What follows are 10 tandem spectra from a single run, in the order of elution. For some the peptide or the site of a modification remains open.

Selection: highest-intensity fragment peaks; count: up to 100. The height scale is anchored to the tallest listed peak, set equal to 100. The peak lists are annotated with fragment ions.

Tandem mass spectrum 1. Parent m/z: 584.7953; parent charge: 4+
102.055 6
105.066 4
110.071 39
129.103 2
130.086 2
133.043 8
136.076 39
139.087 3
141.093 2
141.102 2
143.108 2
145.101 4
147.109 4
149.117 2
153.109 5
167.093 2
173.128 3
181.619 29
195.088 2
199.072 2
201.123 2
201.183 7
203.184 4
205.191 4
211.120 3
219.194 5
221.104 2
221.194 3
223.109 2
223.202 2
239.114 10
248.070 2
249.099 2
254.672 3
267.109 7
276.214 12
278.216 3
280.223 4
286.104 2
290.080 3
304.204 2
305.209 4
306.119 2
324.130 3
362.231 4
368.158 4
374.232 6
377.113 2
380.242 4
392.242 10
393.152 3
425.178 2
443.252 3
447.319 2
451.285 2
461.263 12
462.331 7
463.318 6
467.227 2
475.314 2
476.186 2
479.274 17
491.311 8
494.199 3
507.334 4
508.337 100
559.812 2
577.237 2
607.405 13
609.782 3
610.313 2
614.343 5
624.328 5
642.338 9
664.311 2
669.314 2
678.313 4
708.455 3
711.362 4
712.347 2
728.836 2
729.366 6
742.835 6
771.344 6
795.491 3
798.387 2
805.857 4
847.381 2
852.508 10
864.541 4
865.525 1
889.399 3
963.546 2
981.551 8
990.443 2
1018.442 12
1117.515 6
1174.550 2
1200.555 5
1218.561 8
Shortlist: unassigned

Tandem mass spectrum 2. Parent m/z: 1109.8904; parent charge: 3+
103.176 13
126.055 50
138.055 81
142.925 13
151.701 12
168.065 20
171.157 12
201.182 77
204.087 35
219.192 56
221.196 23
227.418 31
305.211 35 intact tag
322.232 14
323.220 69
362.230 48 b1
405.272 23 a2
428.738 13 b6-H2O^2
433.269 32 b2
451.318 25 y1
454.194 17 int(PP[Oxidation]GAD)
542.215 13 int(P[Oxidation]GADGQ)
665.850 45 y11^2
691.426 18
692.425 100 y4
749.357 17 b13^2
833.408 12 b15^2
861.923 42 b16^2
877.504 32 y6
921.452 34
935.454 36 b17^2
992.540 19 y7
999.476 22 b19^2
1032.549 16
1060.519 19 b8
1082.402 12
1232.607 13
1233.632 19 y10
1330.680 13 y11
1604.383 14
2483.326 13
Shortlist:
* [iTRAQ8plex]-GAP[Oxidation]GDRGEP[Oxidation]GPP[Oxidation]GPAGFAGPP[Oxidation]GADGQP[Oxidation]GAK[iTRAQ8plex] - 35%
* other - 65%

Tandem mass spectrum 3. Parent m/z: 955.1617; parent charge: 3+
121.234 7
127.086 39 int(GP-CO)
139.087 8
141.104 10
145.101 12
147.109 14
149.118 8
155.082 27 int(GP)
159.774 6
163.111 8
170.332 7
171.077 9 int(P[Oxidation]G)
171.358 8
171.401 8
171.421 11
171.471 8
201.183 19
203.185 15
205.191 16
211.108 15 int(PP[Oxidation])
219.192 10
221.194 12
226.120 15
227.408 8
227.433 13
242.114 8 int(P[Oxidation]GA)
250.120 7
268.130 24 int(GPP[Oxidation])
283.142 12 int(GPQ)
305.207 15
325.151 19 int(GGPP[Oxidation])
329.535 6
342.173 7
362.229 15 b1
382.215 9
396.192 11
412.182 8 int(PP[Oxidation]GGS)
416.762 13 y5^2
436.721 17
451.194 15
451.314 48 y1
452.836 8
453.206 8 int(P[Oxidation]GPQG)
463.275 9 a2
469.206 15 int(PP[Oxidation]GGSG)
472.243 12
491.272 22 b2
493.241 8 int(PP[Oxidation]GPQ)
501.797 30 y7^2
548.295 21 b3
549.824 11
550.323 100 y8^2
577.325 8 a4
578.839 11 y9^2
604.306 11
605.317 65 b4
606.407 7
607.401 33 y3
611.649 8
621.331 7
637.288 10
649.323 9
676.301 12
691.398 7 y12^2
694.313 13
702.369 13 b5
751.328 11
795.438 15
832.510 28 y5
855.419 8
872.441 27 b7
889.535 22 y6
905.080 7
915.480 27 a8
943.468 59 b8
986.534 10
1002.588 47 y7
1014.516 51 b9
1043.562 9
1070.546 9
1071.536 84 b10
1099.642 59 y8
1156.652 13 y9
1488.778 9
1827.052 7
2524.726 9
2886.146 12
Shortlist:
* [iTRAQ8plex]-GEGGPP[Oxidation]GAAGPP[Oxidation]GGSGPAGPP[Oxidation]GPQGVK[iTRAQ8plex] - 65%
* other - 35%

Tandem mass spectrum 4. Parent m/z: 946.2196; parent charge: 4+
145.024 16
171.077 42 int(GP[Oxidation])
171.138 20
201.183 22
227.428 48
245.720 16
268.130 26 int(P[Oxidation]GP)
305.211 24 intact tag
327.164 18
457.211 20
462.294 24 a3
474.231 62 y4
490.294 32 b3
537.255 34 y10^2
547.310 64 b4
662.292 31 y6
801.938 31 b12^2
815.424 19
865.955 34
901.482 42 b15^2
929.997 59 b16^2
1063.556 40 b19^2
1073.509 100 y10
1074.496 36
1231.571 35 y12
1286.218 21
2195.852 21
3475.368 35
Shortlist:
* [iTRAQ8plex]-GGAGP[Oxidation]P[Oxidation]GPEGGK[iTRAQ8plex]GAAGPP[Oxidation]GP[Oxidation]PGSAGTP[Oxidation]GLQGMP[Oxidation]GER - 15%
* [iTRAQ8plex]-GGAGP[Oxidation]P[Oxidation]GPEGGK[iTRAQ8plex]GAAGP[Oxidation]PGPP[Oxidation]GSAGTP[Oxidation]GLQGMP[Oxidation]GER - 15%
* other - 70%
These differ only in where the modification sits.

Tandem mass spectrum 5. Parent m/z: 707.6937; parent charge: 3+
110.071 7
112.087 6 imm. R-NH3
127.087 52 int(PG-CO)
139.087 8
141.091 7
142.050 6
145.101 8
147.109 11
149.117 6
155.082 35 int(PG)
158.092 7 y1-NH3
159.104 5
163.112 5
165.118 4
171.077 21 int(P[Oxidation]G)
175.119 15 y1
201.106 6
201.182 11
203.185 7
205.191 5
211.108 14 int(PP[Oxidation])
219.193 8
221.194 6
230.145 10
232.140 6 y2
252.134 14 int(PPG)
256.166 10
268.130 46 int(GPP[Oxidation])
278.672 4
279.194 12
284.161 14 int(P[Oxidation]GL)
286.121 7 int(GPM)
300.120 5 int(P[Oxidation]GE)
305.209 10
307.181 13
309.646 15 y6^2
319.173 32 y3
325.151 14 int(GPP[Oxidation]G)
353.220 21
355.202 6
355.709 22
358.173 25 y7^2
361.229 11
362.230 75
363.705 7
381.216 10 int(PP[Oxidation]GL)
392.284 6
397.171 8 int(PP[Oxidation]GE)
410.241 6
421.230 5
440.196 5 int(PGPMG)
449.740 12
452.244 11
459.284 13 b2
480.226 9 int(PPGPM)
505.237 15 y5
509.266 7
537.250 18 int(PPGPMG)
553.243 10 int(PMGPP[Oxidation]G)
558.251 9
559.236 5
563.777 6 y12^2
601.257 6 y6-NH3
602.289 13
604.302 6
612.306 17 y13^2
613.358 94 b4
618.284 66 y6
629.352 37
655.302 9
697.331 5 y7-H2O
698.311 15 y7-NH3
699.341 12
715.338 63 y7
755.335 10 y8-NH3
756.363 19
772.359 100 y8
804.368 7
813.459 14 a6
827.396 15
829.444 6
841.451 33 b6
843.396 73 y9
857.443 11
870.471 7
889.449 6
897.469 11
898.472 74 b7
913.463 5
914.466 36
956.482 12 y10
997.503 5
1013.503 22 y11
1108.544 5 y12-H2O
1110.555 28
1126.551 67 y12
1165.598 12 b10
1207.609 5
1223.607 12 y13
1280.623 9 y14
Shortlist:
* [iTRAQ8plex]-GPPGPMGPP[Oxidation]GLAGPP[Oxidation]GESGR - 90%
Modifications: an iTRAQ 8-plex tag on the N-terminus, oxidation on P9 and oxidation on P15 | Mass error: -1.6 ppm | Share of listed intensity explained: 65% | Order not fixed by the main ion series: G1-P2, P3-G4, P5-M6, G16-E17

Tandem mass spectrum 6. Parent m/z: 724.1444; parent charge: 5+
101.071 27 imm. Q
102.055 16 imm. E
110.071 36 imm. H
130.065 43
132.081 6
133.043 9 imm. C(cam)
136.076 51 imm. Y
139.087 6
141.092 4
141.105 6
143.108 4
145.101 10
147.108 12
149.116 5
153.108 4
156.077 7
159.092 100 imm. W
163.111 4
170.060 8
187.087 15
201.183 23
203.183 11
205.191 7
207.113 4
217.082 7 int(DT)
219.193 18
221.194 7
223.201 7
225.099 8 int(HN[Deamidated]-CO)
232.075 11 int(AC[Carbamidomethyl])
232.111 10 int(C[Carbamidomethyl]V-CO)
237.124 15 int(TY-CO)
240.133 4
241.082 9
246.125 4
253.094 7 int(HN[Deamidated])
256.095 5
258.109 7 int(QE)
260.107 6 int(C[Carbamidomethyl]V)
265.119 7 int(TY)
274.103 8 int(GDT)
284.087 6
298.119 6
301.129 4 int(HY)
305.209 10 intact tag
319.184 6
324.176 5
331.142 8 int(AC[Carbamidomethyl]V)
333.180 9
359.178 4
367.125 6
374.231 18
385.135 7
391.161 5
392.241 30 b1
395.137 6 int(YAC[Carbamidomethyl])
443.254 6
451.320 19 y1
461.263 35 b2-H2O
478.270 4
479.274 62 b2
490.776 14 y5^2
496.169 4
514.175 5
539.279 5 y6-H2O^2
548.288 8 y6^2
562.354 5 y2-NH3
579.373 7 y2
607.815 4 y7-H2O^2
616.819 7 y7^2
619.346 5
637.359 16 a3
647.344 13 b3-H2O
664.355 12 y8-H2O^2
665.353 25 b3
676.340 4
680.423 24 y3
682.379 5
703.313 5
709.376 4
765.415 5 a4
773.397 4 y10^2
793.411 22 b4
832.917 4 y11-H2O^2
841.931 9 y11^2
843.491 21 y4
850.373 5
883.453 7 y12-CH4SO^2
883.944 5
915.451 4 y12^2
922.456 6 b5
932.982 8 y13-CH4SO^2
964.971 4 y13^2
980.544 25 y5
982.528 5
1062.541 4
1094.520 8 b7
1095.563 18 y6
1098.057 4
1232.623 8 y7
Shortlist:
* [iTRAQ8plex]-SSWQEGDTYAC[Carbamidomethyl]VVM[Oxidation]HEALHN[Deamidated]HYTQK[iTRAQ8plex] - 99%
Modifications: an iTRAQ 8-plex tag on the N-terminus, carbamidomethylation on C11, oxidation on M14, deamidation on N20 and an iTRAQ 8-plex tag on K25 | Mass error: -3.2 ppm | Share of listed intensity explained: 68% | Order not fixed by the main ion series: G6-D7, T8-V12, E16-L18

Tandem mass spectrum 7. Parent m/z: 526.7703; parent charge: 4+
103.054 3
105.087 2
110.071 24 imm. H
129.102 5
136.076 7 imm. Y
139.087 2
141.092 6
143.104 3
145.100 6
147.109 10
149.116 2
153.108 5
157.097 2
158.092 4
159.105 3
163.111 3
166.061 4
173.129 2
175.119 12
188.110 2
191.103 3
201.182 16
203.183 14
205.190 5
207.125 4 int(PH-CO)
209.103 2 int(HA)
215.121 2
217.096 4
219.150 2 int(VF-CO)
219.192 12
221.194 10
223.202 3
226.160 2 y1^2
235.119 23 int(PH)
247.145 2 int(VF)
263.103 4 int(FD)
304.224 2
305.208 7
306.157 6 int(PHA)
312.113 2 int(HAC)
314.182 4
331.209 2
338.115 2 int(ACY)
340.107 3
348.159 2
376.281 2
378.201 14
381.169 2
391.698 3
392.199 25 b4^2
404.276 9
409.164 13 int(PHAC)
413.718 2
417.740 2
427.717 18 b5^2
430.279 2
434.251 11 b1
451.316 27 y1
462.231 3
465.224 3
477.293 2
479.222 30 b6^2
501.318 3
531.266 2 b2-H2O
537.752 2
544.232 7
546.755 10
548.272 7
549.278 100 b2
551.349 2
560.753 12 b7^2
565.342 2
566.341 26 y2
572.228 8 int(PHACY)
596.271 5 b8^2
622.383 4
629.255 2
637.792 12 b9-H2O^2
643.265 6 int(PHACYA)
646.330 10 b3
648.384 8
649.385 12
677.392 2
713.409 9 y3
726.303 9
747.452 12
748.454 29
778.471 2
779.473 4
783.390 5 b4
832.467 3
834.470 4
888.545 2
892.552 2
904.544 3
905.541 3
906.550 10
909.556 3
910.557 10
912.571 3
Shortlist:
* [iTRAQ8plex]-EDPHACYATVFDK[iTRAQ8plex] - 99%
Modifications: an iTRAQ 8-plex tag on the N-terminus and an iTRAQ 8-plex tag on K13 | Mass error: -1.7 ppm | Share of listed intensity explained: 52% | Order not fixed by the main ion series: T9-V10

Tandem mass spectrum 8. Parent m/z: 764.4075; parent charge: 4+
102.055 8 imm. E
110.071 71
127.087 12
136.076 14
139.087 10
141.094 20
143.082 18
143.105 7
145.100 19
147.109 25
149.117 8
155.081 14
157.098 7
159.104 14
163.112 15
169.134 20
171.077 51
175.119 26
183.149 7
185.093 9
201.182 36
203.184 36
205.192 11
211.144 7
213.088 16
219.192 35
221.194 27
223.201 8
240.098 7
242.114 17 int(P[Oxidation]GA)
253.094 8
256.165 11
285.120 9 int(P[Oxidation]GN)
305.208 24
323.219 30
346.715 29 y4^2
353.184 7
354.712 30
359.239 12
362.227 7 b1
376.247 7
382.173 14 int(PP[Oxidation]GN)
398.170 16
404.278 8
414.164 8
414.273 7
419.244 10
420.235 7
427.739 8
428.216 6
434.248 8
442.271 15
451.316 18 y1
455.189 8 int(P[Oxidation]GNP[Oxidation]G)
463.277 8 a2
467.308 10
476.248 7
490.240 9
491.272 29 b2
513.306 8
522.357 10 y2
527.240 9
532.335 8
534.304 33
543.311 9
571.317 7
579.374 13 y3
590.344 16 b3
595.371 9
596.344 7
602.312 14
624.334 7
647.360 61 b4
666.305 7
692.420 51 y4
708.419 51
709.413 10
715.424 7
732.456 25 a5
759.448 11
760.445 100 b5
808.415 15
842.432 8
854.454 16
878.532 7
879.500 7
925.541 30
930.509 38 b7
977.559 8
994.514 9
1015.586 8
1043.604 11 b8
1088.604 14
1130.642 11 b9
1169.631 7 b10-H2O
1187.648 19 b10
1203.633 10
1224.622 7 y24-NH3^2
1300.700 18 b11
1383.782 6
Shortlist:
* [iTRAQ8plex]-GEVGLP[Oxidation]GLSGP[Oxidation]VGPP[Oxidation]GNP[Oxidation]GANGLP[Oxidation]GAK[iTRAQ8plex] - 50%
* [iTRAQ8plex]-GEVGLP[Oxidation]GLSGPVGP[Oxidation]P[Oxidation]GNP[Oxidation]GANGLP[Oxidation]GAK[iTRAQ8plex] - 20%
* other - 30%
These differ only in where the modification sits.

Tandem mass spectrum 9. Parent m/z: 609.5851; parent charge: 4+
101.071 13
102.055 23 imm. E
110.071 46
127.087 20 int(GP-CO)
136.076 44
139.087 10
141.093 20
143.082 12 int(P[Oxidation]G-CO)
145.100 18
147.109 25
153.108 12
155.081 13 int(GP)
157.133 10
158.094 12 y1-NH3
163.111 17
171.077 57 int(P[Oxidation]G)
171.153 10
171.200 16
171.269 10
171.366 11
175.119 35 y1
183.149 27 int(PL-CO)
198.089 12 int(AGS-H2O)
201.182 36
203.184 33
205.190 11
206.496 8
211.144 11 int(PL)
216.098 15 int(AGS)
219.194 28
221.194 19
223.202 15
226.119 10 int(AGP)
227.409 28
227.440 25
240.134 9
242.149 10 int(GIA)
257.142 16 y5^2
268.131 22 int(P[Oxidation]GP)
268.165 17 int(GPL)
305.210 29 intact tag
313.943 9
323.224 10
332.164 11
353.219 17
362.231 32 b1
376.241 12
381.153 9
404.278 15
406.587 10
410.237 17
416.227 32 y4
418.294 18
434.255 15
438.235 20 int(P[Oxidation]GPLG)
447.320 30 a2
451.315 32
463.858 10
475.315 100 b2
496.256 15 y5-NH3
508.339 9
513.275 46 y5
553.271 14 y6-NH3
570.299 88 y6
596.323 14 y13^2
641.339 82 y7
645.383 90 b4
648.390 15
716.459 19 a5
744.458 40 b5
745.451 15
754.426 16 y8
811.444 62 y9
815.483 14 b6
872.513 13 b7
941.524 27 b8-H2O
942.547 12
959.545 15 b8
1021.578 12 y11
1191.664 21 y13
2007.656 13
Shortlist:
* [iTRAQ8plex]-GLP[Oxidation]GVAGSVGEP[Oxidation]GPLGIAGPP[Oxidation]GAR - 70%
* other - 30%

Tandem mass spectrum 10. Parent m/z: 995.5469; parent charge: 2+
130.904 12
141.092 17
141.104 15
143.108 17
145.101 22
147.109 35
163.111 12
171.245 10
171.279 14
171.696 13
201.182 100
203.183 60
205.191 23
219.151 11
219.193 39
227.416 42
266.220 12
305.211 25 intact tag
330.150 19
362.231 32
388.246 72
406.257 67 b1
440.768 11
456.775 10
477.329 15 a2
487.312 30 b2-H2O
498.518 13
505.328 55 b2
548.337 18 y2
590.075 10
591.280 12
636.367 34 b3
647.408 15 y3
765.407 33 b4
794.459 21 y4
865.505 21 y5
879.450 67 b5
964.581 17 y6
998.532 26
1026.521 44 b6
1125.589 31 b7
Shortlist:
* [iTRAQ8plex]-TVMENFVAFVD[Dehydrated]K[iTRAQ8plex] - 90%
Modifications: an iTRAQ 8-plex tag on the N-terminus, dehydration on D11 and an iTRAQ 8-plex tag on K12 | Mass error: -3.1 ppm | Share of listed intensity explained: 43% | Order not fixed by the main ion series: D11-K12

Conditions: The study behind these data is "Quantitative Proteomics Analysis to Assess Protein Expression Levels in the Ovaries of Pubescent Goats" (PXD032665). Taxonomy: Capra hircus. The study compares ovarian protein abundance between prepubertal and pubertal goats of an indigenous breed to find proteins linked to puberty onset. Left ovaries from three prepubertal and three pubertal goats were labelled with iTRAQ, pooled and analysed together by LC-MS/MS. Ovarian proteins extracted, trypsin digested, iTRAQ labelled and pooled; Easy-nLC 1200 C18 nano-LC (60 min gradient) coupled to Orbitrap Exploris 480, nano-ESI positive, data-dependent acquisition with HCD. Proteins were cut into peptides with trypsin.